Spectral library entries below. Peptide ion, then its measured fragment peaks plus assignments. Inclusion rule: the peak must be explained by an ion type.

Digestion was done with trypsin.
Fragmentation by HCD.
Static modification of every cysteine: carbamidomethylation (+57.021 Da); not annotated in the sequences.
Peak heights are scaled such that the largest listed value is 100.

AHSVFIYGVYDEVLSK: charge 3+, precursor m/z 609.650
147.113 17 y(1)
187.107 27 int. SV
201.124 7 int. LS
209.104 25 b(2)
216.135 6 y(2)-H2O
221.093 7 int. YG
229.119 6 int. EV
233.165 57 int. FI-CO
234.145 35 y(2)
245.077 20 int. DE
261.159 40 int. FI
278.124 7 b(3)-H2O
279.099 17 int. YD
296.136 19 b(3)
344.146 26 int. DEV
347.228 38 y(3)
377.194 21 b(4)-H2O
395.205 22 b(4)
408.142 25 int. YDE
427.221 7 y(7)^2+
446.298 15 y(4)
471.235 6 int. HSVF
507.212 21 int. VYDE
514.280 18 a(5)
542.271 74 b(5)
557.328 7 y(5)-H2O
575.340 26 y(5)
627.365 16 a(6)
637.350 22 b(6)-H2O
655.357 78 b(6)
690.367 66 y(6)
847.446 71 a(8)
853.428 100 y(7)
857.432 8 b(8)-H2O
875.443 63 b(8)
952.497 8 y(8)
1009.520 44 y(9)
Estimated confidence: 99%

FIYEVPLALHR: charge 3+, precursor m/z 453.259
175.119 13 y(1)
183.149 11 int. PL-CO
211.144 6 int. PL
233.165 58 a(2)
249.160 6 int. IY-CO
251.151 1 int. LH
261.160 11 b(2)
265.118 38 int. YE-CO
277.155 4 int. IY
282.181 5 int. PLA
293.113 69 int. YE
295.151 5 y(2)-NH3
312.178 9 y(2)
353.721 28 y(6)^2+
392.182 6 int. YEV
395.265 1 int. PLAL
403.257 3 y(7)^2+
406.199 3 int. IYE
408.233 1 y(3)-NH3
424.224 1 b(3)
425.263 11 y(3)
479.275 3 y(4)-NH3
496.298 36 y(4)
525.273 1 a(4)
532.326 1 int. PLALH
553.265 5 b(4)
609.383 21 y(5)
652.339 1 b(5)
689.411 7 y(6)-NH3
706.435 100 y(6)
805.502 14 y(7)
916.538 1 y(8)-H2O
934.543 8 y(8)
Estimated confidence: 99%

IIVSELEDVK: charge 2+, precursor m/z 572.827
147.112 27 y(1)
187.107 12 int. VS
199.180 94 a(2)
215.138 13 int. EL-CO
217.082 4 int. SE
227.175 49 b(2)
243.134 11 int. EL
246.180 23 y(2)
330.166 4 int. SEL
358.161 13 int. LED
361.206 12 y(3)
429.234 7 int. IVSE
490.251 6 y(4)
603.336 14 y(5)
732.377 11 y(6)
819.409 51 y(7)
918.477 100 y(8)
1031.555 6 y(9)
1032.567 7 y(9) isotope
Estimated confidence: 99%

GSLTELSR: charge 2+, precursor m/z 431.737
145.061 7 b(2)
158.092 4 y(1)-NH3
175.119 32 y(1)
240.134 16 b(3)-H2O
245.125 4 y(2)-NH3
258.144 23 b(3)
262.151 10 y(2)
375.235 25 y(3)
394.219 4 y(7)-H2O^2+
504.278 44 y(4)
587.317 4 y(5)-H2O
605.323 100 y(5)
700.399 4 y(6)-H2O
718.408 19 y(6)
Estimated confidence: 90%

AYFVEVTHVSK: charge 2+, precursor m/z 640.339
147.112 14 y(1)
207.113 100 a(2)
219.149 23 int. FV-CO
234.147 11 y(2)
235.107 61 b(2)
247.144 11 int. FV
382.177 20 b(3)
470.276 21 y(4)
571.322 16 y(5)
670.389 20 y(6)
799.442 68 y(7)
898.503 39 y(8)
1045.571 21 y(9)
Estimated confidence: 99%